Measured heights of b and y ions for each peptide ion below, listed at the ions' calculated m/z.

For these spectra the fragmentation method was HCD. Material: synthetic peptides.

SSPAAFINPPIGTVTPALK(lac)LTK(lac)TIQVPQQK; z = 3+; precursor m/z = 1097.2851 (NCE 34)
147.113 = 0.16 y1
272.124 = 0.03 b3
275.171 = 0.14 y2
343.161 = 0.04 b4
414.198 = 0.06 b5
500.283 = 1.00 y4
561.267 = 0.07 b6
599.351 = 0.12 y5
727.410 = 0.07 y6
941.541 = 0.08 y8
1242.705 = 0.11 y10
1355.789 = 0.06 y11
1453.769 = 0.04 b15

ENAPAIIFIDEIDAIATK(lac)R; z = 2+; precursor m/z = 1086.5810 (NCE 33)
175.119 = 0.29 y1
244.093 = 0.28 b2
315.130 = 0.15 b3
375.235 = 0.10 y2
483.220 = 0.11 b5
547.320 = 0.19 y4
596.304 = 0.14 b6
660.404 = 0.09 y5
709.388 = 0.09 b7
731.441 = 0.55 y6
846.468 = 0.23 y7
959.552 = 0.16 y8
1088.595 = 0.29 y9
1203.622 = 0.56 y10
1316.706 = 0.48 y11
1463.774 = 1.00 y12
1576.858 = 0.64 y13
1689.942 = 0.14 y14
1858.032 = 0.11 y16

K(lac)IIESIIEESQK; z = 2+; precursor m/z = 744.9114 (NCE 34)
147.113 = 0.16 y1
275.171 = 0.06 y2
314.207 = 0.77 b2
362.203 = 0.32 y3
427.292 = 0.24 b3
491.246 = 0.22 y4
556.334 = 0.08 b4
620.289 = 0.30 y5
643.366 = 0.02 b5
733.373 = 0.34 y6
846.457 = 0.15 y7
933.489 = 0.45 y8
1062.531 = 0.50 y9
1175.615 = 1.00 y10
1288.699 = 0.11 y11

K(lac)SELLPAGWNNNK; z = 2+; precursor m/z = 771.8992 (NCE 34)
147.113 = 0.06 y1
261.156 = 0.03 y2
288.155 = 0.44 b2
375.199 = 0.06 y3
417.198 = 0.45 b3
450.720 = 0.02 y8++
489.242 = 0.16 y4
530.282 = 0.19 b4
643.366 = 0.03 b5
675.321 = 0.05 y5
732.342 = 0.15 y6
803.379 = 0.08 y7
900.432 = 1.00 y8
1013.516 = 0.19 y9
1126.600 = 0.04 y10
1255.643 = 0.11 y11
1342.675 = 0.03 y12

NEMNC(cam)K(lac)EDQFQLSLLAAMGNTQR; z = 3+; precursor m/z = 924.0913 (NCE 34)
175.119 = 0.37 y1
244.093 = 0.39 b2
303.178 = 0.10 y2
375.133 = 0.15 b3
404.225 = 0.06 y3
489.176 = 0.11 b4
518.268 = 0.13 y4
575.290 = 0.70 y5
706.330 = 0.63 y6
777.367 = 0.84 y7
848.404 = 1.00 y8
961.475 = 0.63 y17++
961.488 = 0.63 y9
1074.572 = 0.19 y10
1161.604 = 0.35 y11
1274.688 = 0.14 y12

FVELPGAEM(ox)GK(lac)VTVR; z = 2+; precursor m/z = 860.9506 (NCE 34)
175.119 = 0.24 y1
247.144 = 0.82 b2
274.187 = 0.03 y2
375.235 = 0.12 y3
376.187 = 0.74 b3
474.303 = 0.06 y4
489.271 = 0.05 b4
616.819 = 0.90 y11++
673.361 = 0.07 y12++
731.441 = 0.13 y6
878.476 = 0.10 y7
1007.519 = 0.10 y8
1078.556 = 0.05 y9
1135.578 = 0.16 y10
1232.630 = 1.00 y11
1345.714 = 0.06 y12
1474.757 = 0.05 y13

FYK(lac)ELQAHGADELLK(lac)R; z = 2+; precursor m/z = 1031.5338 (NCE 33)
175.119 = 0.98 y1
511.255 = 0.53 b3
555.799 = 0.20 y9++
640.298 = 0.21 b4
730.446 = 0.47 y5
845.473 = 0.18 y6
973.531 = 0.68 y8
1110.590 = 1.00 y9
1181.627 = 0.68 y10
1309.686 = 0.24 y11
1422.770 = 0.22 y12
1551.812 = 0.34 y13

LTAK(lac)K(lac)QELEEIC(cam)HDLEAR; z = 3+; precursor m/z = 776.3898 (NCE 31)
175.119 = 0.60 y1
215.139 = 1.00 b2
246.156 = 0.92 y2
286.176 = 0.05 b3
370.688 = 0.10 y6++
375.199 = 0.18 y3
486.292 = 0.39 b4
488.283 = 0.41 y4
528.800 = 0.01 b8++
571.767 = 0.05 y9++
593.322 = 0.07 b9++
603.310 = 0.69 y5
657.843 = 0.02 b10++
686.408 = 0.18 b5
692.830 = 0.16 y11++
740.369 = 0.52 y6
943.509 = 0.08 b7
976.985 = 0.05 b15++
1013.483 = 0.02 y8
1021.497 = 0.03 y15++
1041.507 = 0.09 b16++
1056.594 = 0.02 b8
1057.015 = 0.01 y16++
1077.025 = 0.15 b17++
1142.526 = 0.02 y9
1185.636 = 0.01 b9
1271.568 = 0.02 y10
1384.653 = 0.01 y11
1427.763 = 0.01 b11

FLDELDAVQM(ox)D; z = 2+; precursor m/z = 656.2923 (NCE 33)
261.160 = 0.33 b2
281.080 = 1.00 y2
376.187 = 0.33 b3
409.139 = 0.37 y3
505.229 = 0.16 b4
618.313 = 0.12 b5
804.377 = 0.29 b7

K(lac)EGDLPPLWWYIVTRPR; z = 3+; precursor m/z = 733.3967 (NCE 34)
175.119 = 0.13 y1
272.172 = 0.07 y2
330.166 = 0.18 b2
387.187 = 0.09 b3
428.273 = 0.02 y3
502.214 = 0.16 b4
529.320 = 0.02 y4
545.811 = 0.03 y8++
615.298 = 0.04 b5
628.389 = 0.03 y5
638.851 = 0.04 y9++
741.473 = 0.05 y6
743.919 = 0.18 y11++
792.446 = 1.00 y12++
848.988 = 0.67 y13++
904.536 = 0.06 y7
906.501 = 0.04 y14++
935.012 = 0.58 y15++
999.533 = 0.28 y16++
1090.616 = 0.08 y8
1108.567 = 0.08 b9
1276.695 = 0.05 y9
1294.647 = 0.06 b10
1389.779 = 0.02 y10
1486.832 = 0.08 y11
1583.885 = 0.02 y12

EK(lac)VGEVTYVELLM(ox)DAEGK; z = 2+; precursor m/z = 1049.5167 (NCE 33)
147.113 = 0.04 y1
204.134 = 0.19 y2
330.166 = 1.00 b2
333.177 = 0.09 y3
404.214 = 0.19 y4
429.234 = 0.24 b3
486.256 = 0.12 b4
519.241 = 0.24 y5
615.298 = 0.06 b5
666.276 = 0.25 y6
714.367 = 0.02 b6
779.360 = 0.26 y7
892.444 = 0.19 y8
1021.487 = 0.20 y9
1120.555 = 0.16 y10
1283.619 = 0.15 y11
1384.667 = 0.25 y12
1483.735 = 0.11 y13
1669.799 = 0.10 y15
1768.867 = 0.04 y16

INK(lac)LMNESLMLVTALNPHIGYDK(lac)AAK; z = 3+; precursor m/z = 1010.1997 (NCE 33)
147.113 = 0.07 y1
218.150 = 0.04 y2
228.134 = 0.11 b2
289.187 = 0.06 y3
428.250 = 1.00 b3
489.303 = 0.13 y4
537.783 = 0.07 y9++
541.334 = 0.09 b4
586.309 = 0.08 y10++
604.330 = 0.05 y5
672.375 = 0.03 b5
699.872 = 0.03 y12++
735.391 = 0.03 y13++
767.393 = 0.04 y6
785.915 = 0.07 y14++
786.418 = 0.06 b6
824.415 = 0.39 y7
835.449 = 0.06 y15++
891.991 = 0.04 y16++
915.460 = 0.06 b7
937.499 = 0.16 y8
957.511 = 0.04 y17++
1002.492 = 0.03 b8
1057.569 = 0.04 y19++
1074.558 = 0.16 y9
1171.611 = 0.74 y10
1179.112 = 0.05 y21++
1285.654 = 0.21 y11
1398.738 = 0.21 y12
1441.743 = 0.08 b25++
1469.775 = 0.14 y13
1570.822 = 0.35 y14
1669.891 = 0.16 y15
1782.975 = 0.09 y16
1914.015 = 0.04 y17

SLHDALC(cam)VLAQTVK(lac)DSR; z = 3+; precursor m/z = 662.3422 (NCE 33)
175.119 = 0.31 y1
201.123 = 0.15 b2
262.151 = 0.77 y2
319.169 = 0.08 b6++
338.182 = 0.09 b3
377.178 = 0.28 y3
453.209 = 0.15 b4
524.246 = 0.34 b5
577.294 = 0.63 y4
637.330 = 0.56 b6
676.362 = 0.52 y5
704.866 = 0.52 b13++
777.410 = 0.91 y6
905.469 = 0.69 y7
976.506 = 1.00 y8
1089.590 = 0.29 y9

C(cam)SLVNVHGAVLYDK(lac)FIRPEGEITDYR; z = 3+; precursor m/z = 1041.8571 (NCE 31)
175.119 = 0.13 y1
338.182 = 1.00 y2
453.209 = 0.02 y3
460.222 = 0.01 b4
469.729 = 0.01 b9++
540.254 = 0.01 y9++
554.257 = 0.03 y4
618.304 = 0.04 y10++
667.341 = 0.07 y5
714.851 = 0.02 b13++
796.384 = 0.01 y6
810.393 = 0.01 b7
848.439 = 0.14 y13++
853.405 = 0.01 y7
867.414 = 0.15 b8
905.952 = 0.01 y14++
938.451 = 0.02 b9
982.448 = 0.01 y8
987.484 = 0.01 y15++
1023.035 = 0.03 b17++
1044.026 = 0.01 y16++
1079.500 = 0.05 y9
1093.560 = 0.03 y17++
1157.589 = 0.16 y19++
1226.119 = 0.46 y20++
1275.653 = 0.05 y21++
1332.674 = 0.16 y22++
1428.694 = 0.01 b13
1438.751 = 0.05 y24++
1695.870 = 0.01 y13
2045.064 = 0.01 b17